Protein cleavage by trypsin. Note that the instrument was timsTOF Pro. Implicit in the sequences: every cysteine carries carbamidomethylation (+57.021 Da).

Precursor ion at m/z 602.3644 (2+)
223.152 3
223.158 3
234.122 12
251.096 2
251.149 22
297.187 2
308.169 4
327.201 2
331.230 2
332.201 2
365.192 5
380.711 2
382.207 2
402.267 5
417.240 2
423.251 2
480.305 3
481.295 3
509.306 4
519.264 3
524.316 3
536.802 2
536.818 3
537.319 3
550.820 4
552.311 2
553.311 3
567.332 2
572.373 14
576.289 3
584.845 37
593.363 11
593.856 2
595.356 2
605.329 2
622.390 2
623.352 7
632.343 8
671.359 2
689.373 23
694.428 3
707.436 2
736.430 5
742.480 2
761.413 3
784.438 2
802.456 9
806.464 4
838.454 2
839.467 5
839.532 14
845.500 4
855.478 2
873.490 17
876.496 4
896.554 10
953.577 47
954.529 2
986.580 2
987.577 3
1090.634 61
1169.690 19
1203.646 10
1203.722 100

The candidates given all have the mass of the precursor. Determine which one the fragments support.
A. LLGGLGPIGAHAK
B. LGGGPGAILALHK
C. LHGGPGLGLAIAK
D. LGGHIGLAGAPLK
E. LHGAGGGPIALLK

Chosen: C (LHGGPGLGLAIAK). Matched ions (b and y): 2 for A, 4 for B, 17 for C, 3 for D and 6 for E.

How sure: 0.99
Assigned peaks:
ion	m/z
y3	331.230
y4	402.267
y6	572.373
y8	742.480
y9	839.532
y10	896.554
y11	953.577
y12	1090.634
b2	251.149
b3	308.169
b4	365.192
b6	519.264
b7	632.343
b8	689.373
b9	802.456
b10	873.490
b11	986.580
b8-H2O	671.359
b9-H2O	784.438
b10-H2O	855.478
a2	223.158
a10	845.500
p-H2O^2+	593.363
p-NH3^2+	593.856
p	1203.722
PGLGLA internal	509.306